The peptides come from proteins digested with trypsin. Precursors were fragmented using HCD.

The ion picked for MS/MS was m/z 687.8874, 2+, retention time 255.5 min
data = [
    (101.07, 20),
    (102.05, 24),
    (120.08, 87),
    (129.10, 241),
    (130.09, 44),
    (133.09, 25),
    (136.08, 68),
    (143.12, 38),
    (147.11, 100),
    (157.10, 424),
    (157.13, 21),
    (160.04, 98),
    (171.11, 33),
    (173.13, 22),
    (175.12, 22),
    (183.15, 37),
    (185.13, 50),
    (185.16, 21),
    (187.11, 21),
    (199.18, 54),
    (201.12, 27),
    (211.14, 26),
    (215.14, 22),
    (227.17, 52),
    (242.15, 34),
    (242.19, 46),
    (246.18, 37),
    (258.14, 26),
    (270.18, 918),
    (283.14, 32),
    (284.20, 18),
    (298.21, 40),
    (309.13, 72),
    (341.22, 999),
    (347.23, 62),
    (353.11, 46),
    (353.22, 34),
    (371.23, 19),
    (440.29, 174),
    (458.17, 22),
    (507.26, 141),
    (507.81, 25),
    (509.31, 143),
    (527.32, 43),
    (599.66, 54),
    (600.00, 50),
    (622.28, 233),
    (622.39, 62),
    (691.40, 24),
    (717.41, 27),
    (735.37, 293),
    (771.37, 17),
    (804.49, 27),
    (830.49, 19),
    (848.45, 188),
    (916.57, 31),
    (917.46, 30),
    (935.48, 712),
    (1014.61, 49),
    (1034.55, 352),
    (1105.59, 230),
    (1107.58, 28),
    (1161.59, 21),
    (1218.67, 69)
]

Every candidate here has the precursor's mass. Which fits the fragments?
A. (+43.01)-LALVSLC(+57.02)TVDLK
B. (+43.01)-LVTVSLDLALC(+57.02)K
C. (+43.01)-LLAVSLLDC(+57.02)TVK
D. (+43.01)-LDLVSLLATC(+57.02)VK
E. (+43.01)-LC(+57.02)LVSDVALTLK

Choice C, (+43.01)-LLAVSLLDC(+57.02)TVK.

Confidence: 0.99
Peak labels:
* 129.10 = a1+
* 130.09 = y1-NH3+
* 143.12 = AV-CO internal
* 147.11 = y1+
* 157.10 = b1+
* 157.13 = LA-CO internal
* 171.11 = AV internal
* 173.13 = SL-CO internal
* 185.13 = LA internal
* 187.11 = VS internal
* 199.18 = LL-CO internal
* 201.12 = SL internal
* 227.17 = LL internal
* 242.19 = a2+
* 246.18 = y2+
* 258.14 = AVS internal
* 270.18 = b2+
* 284.20 = LAV internal
* 341.22 = b3+
* 347.23 = y3+
* 371.23 = LAVS internal
* 440.29 = b4+
* 507.26 = y4+
* 509.31 = b5-H2O+
* 527.32 = b5+
* 622.28 = y5+
* 622.39 = b6-H2O+
* 735.37 = y6+
* 848.45 = y7+
* 935.48 = y8+
* 1034.55 = y9+
* 1105.59 = y10+
* 1218.67 = y11+